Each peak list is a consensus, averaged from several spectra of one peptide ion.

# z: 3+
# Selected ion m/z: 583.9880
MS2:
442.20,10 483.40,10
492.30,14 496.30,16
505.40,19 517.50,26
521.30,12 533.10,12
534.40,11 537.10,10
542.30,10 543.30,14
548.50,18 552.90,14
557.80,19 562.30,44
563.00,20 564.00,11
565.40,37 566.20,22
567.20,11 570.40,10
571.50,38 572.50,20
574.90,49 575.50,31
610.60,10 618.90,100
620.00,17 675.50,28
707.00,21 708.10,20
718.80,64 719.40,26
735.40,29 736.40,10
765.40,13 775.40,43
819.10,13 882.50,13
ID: LSISLLNPDGHVSELR
Conf.: 0.90
PTMs: none; Molecular formula: C76H128N22O25; Calculated mass: 1748.9421 Da; Explained intensity: 40%
Peak labels: 496.30: b5-H2O or y9-H2O 2+, 505.40: y9 2+, 562.30: y10 2+, 565.40: b11-H2O 2+, 618.90: y11 2+, 675.50: y12 2+, 718.80: y13 2+, 775.40: y14 2+, 819.10: y15 2+

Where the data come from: organism=Schizosaccharomyces pombe. Ions fragmented via CID. MS2 resolution: low (0.5 m/z tolerance).